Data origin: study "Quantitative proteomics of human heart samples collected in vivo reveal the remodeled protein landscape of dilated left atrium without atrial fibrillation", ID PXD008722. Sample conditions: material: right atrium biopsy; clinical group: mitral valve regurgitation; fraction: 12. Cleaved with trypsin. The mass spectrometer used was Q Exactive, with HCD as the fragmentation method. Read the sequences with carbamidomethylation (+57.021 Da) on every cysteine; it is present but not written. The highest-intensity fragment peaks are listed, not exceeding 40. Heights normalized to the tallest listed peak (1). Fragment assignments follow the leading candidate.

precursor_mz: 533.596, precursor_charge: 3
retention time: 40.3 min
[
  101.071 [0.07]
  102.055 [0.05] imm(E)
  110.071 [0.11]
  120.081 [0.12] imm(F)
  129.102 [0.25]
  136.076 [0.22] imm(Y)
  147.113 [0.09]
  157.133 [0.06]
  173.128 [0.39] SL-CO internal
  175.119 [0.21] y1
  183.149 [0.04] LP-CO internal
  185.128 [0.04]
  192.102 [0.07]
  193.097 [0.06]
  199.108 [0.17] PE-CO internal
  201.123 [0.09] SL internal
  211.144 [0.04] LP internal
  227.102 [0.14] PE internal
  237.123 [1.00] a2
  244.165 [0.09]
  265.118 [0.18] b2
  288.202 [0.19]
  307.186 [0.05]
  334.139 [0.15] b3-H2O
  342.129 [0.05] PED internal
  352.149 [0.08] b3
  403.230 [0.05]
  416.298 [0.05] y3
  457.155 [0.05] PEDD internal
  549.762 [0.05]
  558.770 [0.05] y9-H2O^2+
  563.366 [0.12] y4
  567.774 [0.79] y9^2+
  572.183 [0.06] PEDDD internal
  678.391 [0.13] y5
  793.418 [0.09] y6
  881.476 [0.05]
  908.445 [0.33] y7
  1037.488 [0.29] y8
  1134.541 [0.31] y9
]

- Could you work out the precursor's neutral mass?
  Neutral mass: 1597.766 Da; formula: (m/z − 1.00728) × 3.

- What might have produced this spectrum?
  TYSLPEDDDFIKR 0.98

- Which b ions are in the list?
  b2 and b3.

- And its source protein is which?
  Coiled-coil domain-containing protein 93 (CCDC93, Q567U6), residues 149 to 161.

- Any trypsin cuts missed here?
  1 left uncut: after K12.